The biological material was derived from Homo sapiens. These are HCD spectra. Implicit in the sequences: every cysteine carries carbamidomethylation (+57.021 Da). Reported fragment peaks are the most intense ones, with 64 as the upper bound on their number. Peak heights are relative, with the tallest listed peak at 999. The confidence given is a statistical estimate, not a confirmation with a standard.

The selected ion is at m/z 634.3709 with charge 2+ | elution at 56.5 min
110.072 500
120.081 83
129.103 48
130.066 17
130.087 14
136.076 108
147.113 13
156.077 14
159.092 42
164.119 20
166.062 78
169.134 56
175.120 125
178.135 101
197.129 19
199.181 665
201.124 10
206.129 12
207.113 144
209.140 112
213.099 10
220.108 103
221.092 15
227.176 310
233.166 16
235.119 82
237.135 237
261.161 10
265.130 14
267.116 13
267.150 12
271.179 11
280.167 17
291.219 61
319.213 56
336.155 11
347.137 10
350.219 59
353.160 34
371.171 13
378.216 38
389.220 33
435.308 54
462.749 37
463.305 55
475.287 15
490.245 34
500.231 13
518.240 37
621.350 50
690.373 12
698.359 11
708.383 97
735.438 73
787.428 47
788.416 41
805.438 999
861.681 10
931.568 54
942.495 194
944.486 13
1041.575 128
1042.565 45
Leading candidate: IIVHPSWFIR
Confidence in the match: 99%
Not ruled out: none close
Mods: none | Chemical formula: C63H94N16O12 | Cleavages seen: 6 of 9 | Residues the ladder does not order: W7-I9
Labelled peaks:
110.072 500 imm H
120.081 83 imm F
129.103 48 unassigned
130.066 17 unassigned
130.087 14 unassigned
136.076 108 unassigned
147.113 13 unassigned
156.077 14 unassigned
159.092 42 imm W
164.119 20 unassigned
166.062 78 unassigned
169.134 56 unassigned
175.120 125 y1
178.135 101 unassigned
197.129 19 unassigned
199.181 665 a2
201.124 10 unassigned
206.129 12 unassigned
207.113 144 unassigned
209.140 112 internal VH-CO
213.099 10 unassigned
220.108 103 unassigned
221.092 15 unassigned
227.176 310 b2
233.166 16 internal FI-CO
235.119 82 internal HP
237.135 237 internal VH
261.161 10 internal FI
265.130 14 unassigned
267.116 13 unassigned
267.150 12 unassigned
271.179 11 y2-NH3
280.167 17 unassigned
291.219 61 unassigned
319.213 56 unassigned
336.155 11 unassigned
347.137 10 unassigned
350.219 59 internal IVH
353.160 34 internal PSW-H2O
371.171 13 internal PSW
378.216 38 unassigned
389.220 33 unassigned
435.308 54 a4
462.749 37 y7-H2O^2
463.305 55 b4
475.287 15 unassigned
490.245 34 unassigned
500.231 13 unassigned
518.240 37 internal PSWF
621.350 50 y4
690.373 12 y5-H2O
698.359 11 unassigned
708.383 97 y5
735.438 73 unassigned
787.428 47 y6-H2O
788.416 41 y6-NH3
805.438 999 y6
861.681 10 unassigned
931.568 54 unassigned
942.495 194 y7
944.486 13 unassigned
1041.575 128 y8
1042.565 45 unassigned